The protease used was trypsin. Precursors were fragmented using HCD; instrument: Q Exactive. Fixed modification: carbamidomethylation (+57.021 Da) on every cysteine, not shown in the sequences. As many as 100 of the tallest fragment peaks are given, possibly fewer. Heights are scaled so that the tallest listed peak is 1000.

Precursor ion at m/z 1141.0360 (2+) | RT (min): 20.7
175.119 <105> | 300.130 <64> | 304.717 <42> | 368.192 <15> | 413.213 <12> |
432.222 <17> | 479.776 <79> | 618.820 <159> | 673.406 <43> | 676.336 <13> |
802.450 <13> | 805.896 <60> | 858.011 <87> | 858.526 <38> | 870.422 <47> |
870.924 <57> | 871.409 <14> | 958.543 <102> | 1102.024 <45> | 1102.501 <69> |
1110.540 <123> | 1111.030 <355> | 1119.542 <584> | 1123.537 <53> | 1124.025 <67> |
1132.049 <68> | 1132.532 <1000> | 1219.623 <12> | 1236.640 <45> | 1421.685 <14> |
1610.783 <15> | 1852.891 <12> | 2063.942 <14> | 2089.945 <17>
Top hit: [+43.0058]-QQIEEATSDYDREKLQER
Match confidence: highly likely, 85%
Modifications: carbamylation on the N-terminus | Chemical formula: C93H149N29O38 | Calculated mass: 2280.0618 Da | Intensity explained: 54% | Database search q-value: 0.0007 | Neutral mass: 2280.057 Da | Order not fixed by the main ion series: Q1-Q2, A6-S8, Y10-D11, K14-L15, Q16-E17
Annotation: {"y1": 175.119, "b2": 300.130, "b3": 413.213, "y3": 432.222, "y9++": 618.820, "y5": 673.406, "y10++": 676.336, "y6": 802.450, "y13++": 805.896, "y14++": 870.422, "y14++ 13C": 870.924, "y7": 958.543, "parent-H2O++": 1132.049, "parent-NH3++": 1132.532, "y9-NH3": 1219.623, "y9": 1236.640, "y11-NH3": 1421.685, "y13": 1610.783, "b17-NH3": 2089.945}